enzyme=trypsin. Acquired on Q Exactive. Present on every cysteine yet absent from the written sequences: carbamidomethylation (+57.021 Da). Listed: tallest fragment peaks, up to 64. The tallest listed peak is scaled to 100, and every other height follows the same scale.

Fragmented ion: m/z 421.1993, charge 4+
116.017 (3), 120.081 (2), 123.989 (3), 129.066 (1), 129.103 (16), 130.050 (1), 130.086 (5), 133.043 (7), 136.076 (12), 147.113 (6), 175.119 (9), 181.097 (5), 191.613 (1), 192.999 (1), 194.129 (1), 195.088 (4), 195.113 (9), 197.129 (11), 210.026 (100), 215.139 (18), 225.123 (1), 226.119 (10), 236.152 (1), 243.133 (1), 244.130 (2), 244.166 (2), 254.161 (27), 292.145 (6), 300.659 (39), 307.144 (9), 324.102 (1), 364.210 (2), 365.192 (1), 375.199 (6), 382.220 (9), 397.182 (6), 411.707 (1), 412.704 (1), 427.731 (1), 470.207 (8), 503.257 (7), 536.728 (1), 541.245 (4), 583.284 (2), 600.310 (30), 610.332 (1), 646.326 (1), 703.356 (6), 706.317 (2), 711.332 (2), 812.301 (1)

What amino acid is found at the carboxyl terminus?
Lysine, i.e. K.

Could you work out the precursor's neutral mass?
Take the m/z, subtract 1.00728, multiply what remains by 4, and you get 1680.768 Da.

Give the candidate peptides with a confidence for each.
1. RPQLDKDQCAYCK	99%

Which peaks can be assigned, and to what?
[(147.113, "y1"), (307.144, "y2"), (470.207, "y3"), (541.245, "y4"), (536.728, "y8(2+)"), (254.161, "b2"), (382.220, "b3"), (191.613, "b3(2+)"), (610.332, "b5"), (129.103, "y1-H2O"), (130.086, "y1-NH3"), (812.301, "y6-NH3"), (236.152, "b2-H2O"), (364.210, "b3-H2O"), (365.192, "b3-NH3"), (133.043, "imm(C(cam))"), (136.076, "imm(Y)")]